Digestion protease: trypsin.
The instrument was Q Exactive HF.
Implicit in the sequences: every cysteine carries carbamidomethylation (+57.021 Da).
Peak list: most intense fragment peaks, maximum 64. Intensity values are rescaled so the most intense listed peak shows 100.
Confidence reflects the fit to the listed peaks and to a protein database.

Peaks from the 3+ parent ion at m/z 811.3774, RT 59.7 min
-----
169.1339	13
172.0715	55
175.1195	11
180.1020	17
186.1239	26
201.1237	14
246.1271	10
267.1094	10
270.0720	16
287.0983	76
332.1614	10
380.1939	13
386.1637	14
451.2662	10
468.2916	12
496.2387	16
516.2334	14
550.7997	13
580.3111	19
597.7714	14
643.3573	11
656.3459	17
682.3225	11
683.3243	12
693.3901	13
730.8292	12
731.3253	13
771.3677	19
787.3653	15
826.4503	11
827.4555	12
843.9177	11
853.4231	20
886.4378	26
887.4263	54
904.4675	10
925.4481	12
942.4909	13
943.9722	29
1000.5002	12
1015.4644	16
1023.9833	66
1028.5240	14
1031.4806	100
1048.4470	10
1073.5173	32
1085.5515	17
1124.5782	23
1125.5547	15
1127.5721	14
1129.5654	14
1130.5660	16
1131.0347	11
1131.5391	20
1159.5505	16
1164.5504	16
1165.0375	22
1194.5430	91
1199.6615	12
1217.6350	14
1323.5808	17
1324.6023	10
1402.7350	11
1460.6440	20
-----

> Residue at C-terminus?
Residue: lysine (K).

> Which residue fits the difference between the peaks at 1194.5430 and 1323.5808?
The gap equals 129.0378 and corresponds to glutamate (E), which has a residue mass of 129.0426.

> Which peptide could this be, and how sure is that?
  NGDVCISILHEPGDDKWGYEK, secure, 99%

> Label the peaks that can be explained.
172.07,b2
201.12,int(IS)
267.11,int(HE)
270.07,b3-NH3
287.10,b3
380.19,int(LHE)
386.16,b4
451.27,int(SILH)
496.24,y4
597.77,y10^2+
682.32,y5
730.83,y12^2+
731.33,y12^2+ isotope
787.37,y13^2+
843.92,y14^2+
887.43,y15^2+
925.45,y7
943.97,y16^2+
1015.46,y17-NH3^2+
1023.98,y17^2+
1073.52,y18^2+
1131.03,y19^2+
1131.54,y19^2+ isotope
1159.55,y20^2+
1194.54,y10
1323.58,y11
1460.64,y12

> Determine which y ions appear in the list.
y4, y5, y7, y10, y11, y12, y13, y14, y15, y16, y17, y18, y19 and y20.